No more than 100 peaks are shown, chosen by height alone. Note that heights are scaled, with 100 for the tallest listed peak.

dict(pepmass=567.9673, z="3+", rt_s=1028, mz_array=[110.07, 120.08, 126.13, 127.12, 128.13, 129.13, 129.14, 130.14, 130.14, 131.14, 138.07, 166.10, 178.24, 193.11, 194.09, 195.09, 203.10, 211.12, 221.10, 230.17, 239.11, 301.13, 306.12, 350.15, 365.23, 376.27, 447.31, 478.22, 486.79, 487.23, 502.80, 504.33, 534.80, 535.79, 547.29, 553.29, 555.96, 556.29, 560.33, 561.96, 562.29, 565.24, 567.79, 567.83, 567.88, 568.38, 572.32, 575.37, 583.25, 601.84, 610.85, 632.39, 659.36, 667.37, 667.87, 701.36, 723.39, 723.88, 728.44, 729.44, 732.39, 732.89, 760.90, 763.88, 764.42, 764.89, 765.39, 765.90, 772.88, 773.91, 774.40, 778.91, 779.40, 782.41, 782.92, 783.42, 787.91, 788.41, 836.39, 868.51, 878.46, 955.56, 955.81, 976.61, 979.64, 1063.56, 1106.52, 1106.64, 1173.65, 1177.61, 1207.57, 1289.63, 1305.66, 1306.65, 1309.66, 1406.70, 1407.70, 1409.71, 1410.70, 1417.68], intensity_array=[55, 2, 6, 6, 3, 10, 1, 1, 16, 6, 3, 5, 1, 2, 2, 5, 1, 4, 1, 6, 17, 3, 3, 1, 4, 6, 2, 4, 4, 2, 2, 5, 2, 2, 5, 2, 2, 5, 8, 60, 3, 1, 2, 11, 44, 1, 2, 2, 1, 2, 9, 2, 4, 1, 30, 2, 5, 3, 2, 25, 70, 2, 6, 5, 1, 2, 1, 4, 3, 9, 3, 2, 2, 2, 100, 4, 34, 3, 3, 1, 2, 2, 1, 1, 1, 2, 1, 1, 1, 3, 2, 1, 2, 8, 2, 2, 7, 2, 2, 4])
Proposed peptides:
- HTENTFSRPGAGAK[+229.1629]	secure, 99%
Mass error: +0.2 ppm
Explained intensity: 69%
Bonds covered: 12 of 13
From protein: Caldesmon 1 (CALD1, A0ABI7WYJ1)
Residues: 501-514
Taxon: Felis catus
Observed mass: 1700.880 Da
Explained peaks: 782.92 is y13^2; 732.39 is y12^2; 561.96 is prec-H2O^3; 110.07 is immonium H; 667.87 is y11^2; 729.44 is y6; 239.11 is b2; 130.14 is reporter; 129.13 is reporter; 610.85 is y10^2; 773.91 is y13-H2O^2; 560.33 is y9^2; 131.14 is reporter; 126.13 is reporter; 376.27 is y1; 230.17 is tag ion; 127.12 is reporter; 723.39 is y12-H2O^2; 504.33 is y3; 211.12 is a2; 783.42 is y13^2 13C; 365.23 is y6^2; 478.22 is b8-H2O^2; 486.79 is y8^2; 659.36 is y11-NH3^2; 774.40 is y13-NH3^2; 723.88 is y12-NH3^2; 128.13 is reporter; 562.29 is prec-H2O^3 13C; 632.39 is y5; 575.37 is y4; 732.89 is y12^2 13C; 447.31 is y2; 601.84 is y10-H2O^2; 120.08 is immonium F; 955.56 is y8-NH3; 487.23 is b8^2; 350.15 is b3-H2O; 129.14 is reporter; 221.10 is b2-H2O; 565.24 is b5-H2O; 583.25 is b5; 130.14 is reporter

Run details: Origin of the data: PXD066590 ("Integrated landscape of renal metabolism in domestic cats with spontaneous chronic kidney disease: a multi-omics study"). This sample is of Felis catus origin. Protease: trypsin. The peptides were measured on Orbitrap Fusion Lumos.